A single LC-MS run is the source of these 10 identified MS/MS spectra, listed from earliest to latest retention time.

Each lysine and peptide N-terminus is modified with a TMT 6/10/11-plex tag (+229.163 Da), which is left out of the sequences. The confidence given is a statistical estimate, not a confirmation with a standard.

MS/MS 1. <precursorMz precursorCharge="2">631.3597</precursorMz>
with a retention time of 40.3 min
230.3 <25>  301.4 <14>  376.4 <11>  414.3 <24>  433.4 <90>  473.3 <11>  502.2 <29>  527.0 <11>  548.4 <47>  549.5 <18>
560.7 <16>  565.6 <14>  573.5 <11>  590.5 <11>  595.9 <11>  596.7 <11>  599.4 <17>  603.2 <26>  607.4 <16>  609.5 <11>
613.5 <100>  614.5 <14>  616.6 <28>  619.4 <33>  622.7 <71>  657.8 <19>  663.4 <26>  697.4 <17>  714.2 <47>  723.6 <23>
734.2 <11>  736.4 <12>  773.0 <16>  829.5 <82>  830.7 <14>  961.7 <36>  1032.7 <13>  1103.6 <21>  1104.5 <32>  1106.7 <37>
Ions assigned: {"y1": 376.4, "y2": 433.4, "y3": 548.4, "y4": 663.4, "y7": 961.7, "b1": 301.4, "b2": 414.3, "b4": 599.4, "b6": 829.5, "b5-NH3": 697.4, "precursor-H2O^2": 622.7, "y3 isotope": 549.5}
Candidate sequences:
#1 ALNADDGK (secure, 99%)

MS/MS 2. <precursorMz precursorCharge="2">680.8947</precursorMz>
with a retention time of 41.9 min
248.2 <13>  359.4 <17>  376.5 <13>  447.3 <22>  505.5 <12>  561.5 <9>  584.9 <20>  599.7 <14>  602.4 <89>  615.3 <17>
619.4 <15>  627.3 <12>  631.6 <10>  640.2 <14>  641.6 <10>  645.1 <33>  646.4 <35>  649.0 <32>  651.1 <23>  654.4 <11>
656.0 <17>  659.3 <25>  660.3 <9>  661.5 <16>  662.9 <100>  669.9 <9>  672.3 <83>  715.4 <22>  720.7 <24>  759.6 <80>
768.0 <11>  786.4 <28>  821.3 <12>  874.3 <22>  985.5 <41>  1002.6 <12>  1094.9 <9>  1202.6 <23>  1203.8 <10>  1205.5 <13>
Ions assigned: {"y2": 447.3, "y4": 646.4, "y5": 759.6, "y6": 874.3, "y7": 1002.6, "b3": 602.4, "b4": 715.4, "b5": 786.4, "b7": 985.5, "b1 or y1-NH3": 359.4, "precursor-H2O^2": 672.3}
Candidate sequences:
#1 EQDIAQAK (secure, 99%)

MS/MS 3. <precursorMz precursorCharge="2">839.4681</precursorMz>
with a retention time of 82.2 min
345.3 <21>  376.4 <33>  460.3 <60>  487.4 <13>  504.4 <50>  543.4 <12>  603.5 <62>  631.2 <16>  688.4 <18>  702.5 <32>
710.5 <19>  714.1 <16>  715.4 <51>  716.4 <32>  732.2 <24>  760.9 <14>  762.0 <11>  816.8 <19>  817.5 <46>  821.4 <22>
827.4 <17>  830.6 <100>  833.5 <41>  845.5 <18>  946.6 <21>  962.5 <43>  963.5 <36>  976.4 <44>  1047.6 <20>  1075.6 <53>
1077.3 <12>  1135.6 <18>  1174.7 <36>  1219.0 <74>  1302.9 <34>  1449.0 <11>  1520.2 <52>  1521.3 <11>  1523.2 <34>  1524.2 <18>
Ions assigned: {"y1": 376.4, "y2": 504.4, "y3": 603.5, "y4": 702.5, "y5": 833.5, "y6": 946.6, "y7": 1047.6, "b1": 345.3, "b2": 460.3, "b4": 631.2, "b6": 845.5, "b7": 976.4, "b8": 1075.6, "b9": 1174.7, "y2-NH3": 487.4, "b5-NH3": 715.4, "b6-H2O": 827.4, "precursor-H2O^2": 830.6}
Candidate sequences:
#1 DDGNTIMVVQK (secure, 99%)

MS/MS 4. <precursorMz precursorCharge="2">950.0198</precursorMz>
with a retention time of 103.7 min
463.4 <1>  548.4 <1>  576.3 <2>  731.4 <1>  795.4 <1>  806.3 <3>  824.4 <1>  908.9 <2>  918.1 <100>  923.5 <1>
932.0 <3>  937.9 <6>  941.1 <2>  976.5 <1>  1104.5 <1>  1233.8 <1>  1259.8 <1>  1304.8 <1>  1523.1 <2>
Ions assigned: {"y2": 463.4, "y5": 806.3, "b5": 795.4, "b6": 923.5}
Candidate sequences:
#1 M(ox)AFAEQGITELSK (probable, 90%)

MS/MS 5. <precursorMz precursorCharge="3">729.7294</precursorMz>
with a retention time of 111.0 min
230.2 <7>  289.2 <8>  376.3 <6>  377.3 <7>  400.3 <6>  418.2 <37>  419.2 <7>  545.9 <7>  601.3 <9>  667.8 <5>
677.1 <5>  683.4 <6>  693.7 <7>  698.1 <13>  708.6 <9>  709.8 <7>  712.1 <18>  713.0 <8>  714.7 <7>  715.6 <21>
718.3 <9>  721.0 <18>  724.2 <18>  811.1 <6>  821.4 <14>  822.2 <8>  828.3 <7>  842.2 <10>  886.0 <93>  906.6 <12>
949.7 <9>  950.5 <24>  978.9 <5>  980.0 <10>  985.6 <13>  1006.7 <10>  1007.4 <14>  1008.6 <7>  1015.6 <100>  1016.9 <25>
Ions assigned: {"y3": 289.2, "y4": 418.2, "y8^2": 545.9, "b1": 377.3, "b5": 821.4, "b10^2": 828.3, "b11^2": 886.0, "b13^2": 978.9, "b14^2": 1007.4, "y4 isotope": 419.2}
Candidate sequences:
#1 FESEVYILSKDEGGR (probable, 95%)

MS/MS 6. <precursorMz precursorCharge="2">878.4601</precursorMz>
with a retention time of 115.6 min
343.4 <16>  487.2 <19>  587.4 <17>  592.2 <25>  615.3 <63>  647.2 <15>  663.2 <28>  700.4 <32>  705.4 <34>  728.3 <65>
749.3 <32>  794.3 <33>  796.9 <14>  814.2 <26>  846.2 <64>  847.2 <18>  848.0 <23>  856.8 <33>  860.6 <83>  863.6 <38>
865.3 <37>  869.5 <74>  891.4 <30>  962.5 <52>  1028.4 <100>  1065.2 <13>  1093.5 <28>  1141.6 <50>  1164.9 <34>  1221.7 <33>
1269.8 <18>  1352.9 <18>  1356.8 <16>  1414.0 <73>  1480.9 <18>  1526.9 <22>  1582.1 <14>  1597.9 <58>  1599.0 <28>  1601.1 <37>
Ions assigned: {"y5": 592.2, "y6": 663.2, "y7": 794.3, "y8": 865.3, "y9": 1028.4, "y10": 1141.6, "y11": 1269.8, "y12": 1356.8, "y13": 1414.0, "b1": 343.4, "b3": 487.2, "b4": 615.3, "b5": 728.3, "b6": 891.4, "b7": 962.5, "b8": 1093.5, "b10": 1221.7, "b11": 1352.9, "b12": 1480.9, "a4": 587.4, "a5": 700.4, "precursor-H2O^2": 869.5}
Candidate sequences:
#1 LGSQIYAMAGMQTR (secure, 99%)

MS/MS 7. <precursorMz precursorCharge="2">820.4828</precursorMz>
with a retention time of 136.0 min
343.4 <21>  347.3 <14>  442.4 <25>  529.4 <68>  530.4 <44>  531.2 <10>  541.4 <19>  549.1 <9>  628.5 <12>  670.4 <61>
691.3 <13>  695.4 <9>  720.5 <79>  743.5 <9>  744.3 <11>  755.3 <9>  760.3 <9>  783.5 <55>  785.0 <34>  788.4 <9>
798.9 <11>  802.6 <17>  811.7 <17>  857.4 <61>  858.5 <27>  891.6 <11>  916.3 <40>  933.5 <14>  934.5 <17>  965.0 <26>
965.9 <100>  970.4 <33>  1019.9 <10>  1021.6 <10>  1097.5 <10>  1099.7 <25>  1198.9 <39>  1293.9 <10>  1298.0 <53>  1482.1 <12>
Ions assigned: {"y3": 347.3, "y7": 760.3, "y8": 857.4, "y9": 970.4, "y10": 1099.7, "y11": 1198.9, "y12": 1298.0, "b1": 343.4, "b2": 442.4, "b3": 541.4, "b4": 670.4, "b5": 783.5, "b10": 1293.9, "y7-NH3": 743.5, "precursor-H2O^2": 811.7, "y8 isotope": 858.5}
Candidate sequences:
#1 IVVELPGIQDTAR (secure, 99%)

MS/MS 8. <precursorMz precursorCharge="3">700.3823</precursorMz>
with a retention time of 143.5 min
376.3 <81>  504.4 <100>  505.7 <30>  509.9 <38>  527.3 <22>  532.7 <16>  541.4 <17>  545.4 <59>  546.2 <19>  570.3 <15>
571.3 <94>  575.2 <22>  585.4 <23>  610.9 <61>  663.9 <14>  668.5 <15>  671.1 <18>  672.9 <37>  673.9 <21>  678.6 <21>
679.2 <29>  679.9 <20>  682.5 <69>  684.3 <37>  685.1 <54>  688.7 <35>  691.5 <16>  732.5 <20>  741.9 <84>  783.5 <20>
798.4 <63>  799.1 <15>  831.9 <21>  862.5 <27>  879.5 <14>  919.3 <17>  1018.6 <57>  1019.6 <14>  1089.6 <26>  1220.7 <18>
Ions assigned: {"y1": 376.3, "y2": 504.4, "y4": 732.5, "y7^2": 541.4, "b7": 1018.6, "b7^2": 509.9, "b8": 1089.6, "b8^2": 545.4, "b9": 1220.7, "b9^2": 610.9, "b10^2": 684.3, "b11^2": 741.9, "b12^2": 798.4, "b13^2 or y5-NH3": 862.5, "b7 isotope": 1019.6}
Candidate sequences:
#1 LVSNEFVAMM(ox)DLQK (secure, 99%)

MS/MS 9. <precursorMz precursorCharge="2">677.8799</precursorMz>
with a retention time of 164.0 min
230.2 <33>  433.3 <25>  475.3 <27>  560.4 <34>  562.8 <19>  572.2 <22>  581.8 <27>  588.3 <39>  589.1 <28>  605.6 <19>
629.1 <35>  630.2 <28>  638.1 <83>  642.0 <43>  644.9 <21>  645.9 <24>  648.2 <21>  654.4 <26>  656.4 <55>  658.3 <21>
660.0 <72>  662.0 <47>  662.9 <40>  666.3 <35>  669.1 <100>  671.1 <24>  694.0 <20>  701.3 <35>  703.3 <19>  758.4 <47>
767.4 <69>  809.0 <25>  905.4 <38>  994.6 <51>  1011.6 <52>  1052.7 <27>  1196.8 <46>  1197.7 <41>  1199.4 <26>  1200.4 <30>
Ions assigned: {"y5": 654.4, "y6": 767.4, "y8": 994.6, "b2": 475.3, "b3": 588.3, "b4": 701.3, "b5": 758.4, "b6": 905.4, "b7": 1052.7, "y3-NH3": 433.3, "a3": 560.4, "precursor-H2O^2": 669.1}
Candidate sequences:
#1 MNILGFFQR (secure, 99%)

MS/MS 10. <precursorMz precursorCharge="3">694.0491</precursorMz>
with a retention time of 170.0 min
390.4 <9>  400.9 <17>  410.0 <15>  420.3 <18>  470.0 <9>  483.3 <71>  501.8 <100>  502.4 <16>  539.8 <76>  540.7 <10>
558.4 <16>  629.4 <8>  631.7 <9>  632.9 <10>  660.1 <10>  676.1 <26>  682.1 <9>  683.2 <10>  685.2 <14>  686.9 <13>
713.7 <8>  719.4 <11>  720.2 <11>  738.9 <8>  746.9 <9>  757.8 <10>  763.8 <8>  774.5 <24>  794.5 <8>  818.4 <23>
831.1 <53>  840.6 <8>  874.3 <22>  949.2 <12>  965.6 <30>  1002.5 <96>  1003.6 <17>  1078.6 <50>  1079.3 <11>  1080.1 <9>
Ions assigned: {"y4": 420.3, "y7": 719.4, "y10": 1002.5, "y10^2": 501.8, "y11^2": 558.4, "y12^2": 631.7, "b6": 818.4, "b7": 965.6, "b7^2": 483.3, "b8": 1078.6, "b8^2": 539.8, "b12^2": 738.9, "b13^2": 774.5, "b14^2": 831.1, "y10 isotope": 1003.6}
Candidate sequences:
#1 ALGVTFFLPEGDAISASR (probable, 90%)

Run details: The enzyme used for digestion was trypsin. Instrument: Orbitrap Fusion Lumos (fragmentation by CID). Fragment tolerance: 0.5 m/z.